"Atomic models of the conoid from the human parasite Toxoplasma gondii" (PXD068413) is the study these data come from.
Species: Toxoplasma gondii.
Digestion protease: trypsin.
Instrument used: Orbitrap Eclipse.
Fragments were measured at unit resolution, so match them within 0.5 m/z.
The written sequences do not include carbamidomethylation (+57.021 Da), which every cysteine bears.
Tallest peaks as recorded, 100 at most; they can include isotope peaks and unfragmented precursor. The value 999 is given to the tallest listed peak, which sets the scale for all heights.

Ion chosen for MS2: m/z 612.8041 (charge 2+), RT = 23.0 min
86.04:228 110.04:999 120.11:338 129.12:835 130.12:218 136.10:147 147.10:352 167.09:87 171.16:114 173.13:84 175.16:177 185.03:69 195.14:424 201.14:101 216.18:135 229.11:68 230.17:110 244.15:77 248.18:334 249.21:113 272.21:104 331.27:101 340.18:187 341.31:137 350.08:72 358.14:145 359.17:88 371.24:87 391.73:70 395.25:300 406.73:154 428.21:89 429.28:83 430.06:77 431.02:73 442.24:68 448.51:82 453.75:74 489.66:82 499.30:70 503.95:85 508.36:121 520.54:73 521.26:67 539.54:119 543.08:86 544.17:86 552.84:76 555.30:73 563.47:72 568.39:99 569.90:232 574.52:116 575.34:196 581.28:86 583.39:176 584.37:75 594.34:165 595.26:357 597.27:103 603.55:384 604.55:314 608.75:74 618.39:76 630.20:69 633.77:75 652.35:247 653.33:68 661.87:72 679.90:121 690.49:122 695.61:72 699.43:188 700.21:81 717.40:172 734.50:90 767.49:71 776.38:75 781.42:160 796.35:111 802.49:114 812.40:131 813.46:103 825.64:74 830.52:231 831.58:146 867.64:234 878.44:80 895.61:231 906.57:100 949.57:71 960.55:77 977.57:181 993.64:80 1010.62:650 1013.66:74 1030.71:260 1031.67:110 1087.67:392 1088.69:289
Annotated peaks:
y1: 147.10
y2: 248.18
y3: 395.25
y4: 508.36
y5: 595.26
y7: 796.35
y8: 867.64
y9: 1030.71
y10: 1087.67
b2: 195.14
b3: 358.14
b6: 630.20
b7: 717.40
b8: 830.52
b9: 977.57
y1-H2O: 129.12
y9-NH3: 1013.66
b3-H2O: 340.18
b7-H2O: 699.43
b8-H2O: 812.40
b9-NH3: 960.55
a2: 167.09
a9: 949.57
precursor-H2O++: 603.55
immonium L/I: 86.04
immonium F: 120.11
immonium Y: 136.10
b8 13C: 831.58
y9 13C: 1031.67
y10 13C: 1088.69
Best hit: HGYANSSLFTK
Confidence in the match: 99%
Other possibilities: none found
Modified residues: none
Formula: C55H81N15O17
Explained intensity: 44%
From protein: Uncharacterized protein (TGME49_267700, S8F233)
Protein's organism: Toxoplasma gondii
Observed mass: 1223.594 Da